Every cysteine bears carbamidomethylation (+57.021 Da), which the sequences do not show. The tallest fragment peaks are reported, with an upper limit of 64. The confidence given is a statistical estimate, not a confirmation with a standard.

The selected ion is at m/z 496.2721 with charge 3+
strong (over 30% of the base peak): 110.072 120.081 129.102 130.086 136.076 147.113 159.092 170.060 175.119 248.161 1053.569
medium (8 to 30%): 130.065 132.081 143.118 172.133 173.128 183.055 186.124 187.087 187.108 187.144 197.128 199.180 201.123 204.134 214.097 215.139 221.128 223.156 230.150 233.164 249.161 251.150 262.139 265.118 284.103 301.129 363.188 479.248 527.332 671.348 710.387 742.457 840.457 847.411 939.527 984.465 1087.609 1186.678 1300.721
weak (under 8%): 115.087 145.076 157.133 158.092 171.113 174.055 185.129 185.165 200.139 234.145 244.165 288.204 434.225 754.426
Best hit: WNVSRPSLLADTK [confident, 99%]
Modified residues: none | Elemental formula: C66H107N19O20 | Monoisotopic mass: 1485.7940 Da | Mass error: +0.3 ppm | Share of listed intensity explained: 36% | Bonds covered: 7 of 12 | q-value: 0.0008 | Measured neutral mass: 1485.794 Da
Identified fragments: 147.11: y1+ +K, 248.16: y2+ +T, 363.19: y3+ +D, 434.23: y4+ +A, 1087.61: y10+, 1186.68: y11+ +V, 1300.72: y12+ +N, 301.13: b2+ +WN, 129.10: y1-H2O+, 130.09: y1-NH3+, 230.15: y2-H2O+, 284.10: b2-NH3+, 159.09: imm W

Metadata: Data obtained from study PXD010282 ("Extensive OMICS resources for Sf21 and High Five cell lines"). Species in the dataset: Spodoptera frugiperda and Trichoplusia ni. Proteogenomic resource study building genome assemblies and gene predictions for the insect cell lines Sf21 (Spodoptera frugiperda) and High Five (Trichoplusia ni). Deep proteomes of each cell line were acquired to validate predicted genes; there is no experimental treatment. The proteins had been digested by trypsin. Fragment peaks have been charge-reduced to 1+ wherever their charge could be determined.